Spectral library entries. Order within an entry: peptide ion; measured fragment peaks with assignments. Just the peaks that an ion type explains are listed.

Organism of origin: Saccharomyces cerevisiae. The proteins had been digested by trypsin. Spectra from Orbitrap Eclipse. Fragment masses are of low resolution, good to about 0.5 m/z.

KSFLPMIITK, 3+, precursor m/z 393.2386
129.2|5 = y1-H2O
181.1|6 = y3^2
199.2|16 = b2-NH3
248.1|9 = y2
287.2|29 = b5^2
351.7|100 = y6^2
361.2|78 = y3
409.3|28 = b7^2
474.3|71 = y4
475.4|20 = y4 M+1
476.3|79 = b4
477.2|14 = b4 M+1
573.4|33 = b5
574.3|15 = b5 M+1
605.4|18 = y5
606.4|9 = y5 M+1
702.5|30 = y6
703.4|10 = y6 M+1
704.4|53 = b6
705.4|20 = b6 M+1
817.5|5 = b7
818.5|3 = b7 M+1
Estimated confidence: 0.99

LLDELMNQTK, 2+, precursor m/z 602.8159
199.2|8 = a2
227.1|7 = b2
248.2|3 = y2
342.2|9 = b3
376.2|4 = y3
490.2|22 = y4
584.3|100 = b5
593.6|45 = precursor-H2O^2
621.3|35 = y5
715.4|13 = b6
734.3|23 = y6
735.3|11 = y6 M+1
811.3|5 = b7-H2O
863.4|13 = y7
864.4|3 = y7 M+1
957.5|6 = b8
958.5|3 = b8 M+1
960.4|3 = y8-H2O
978.4|59 = y8
1041.5|3 = b9-NH3
1058.5|6 = b9
1091.5|3 = y9
Estimated confidence: 0.99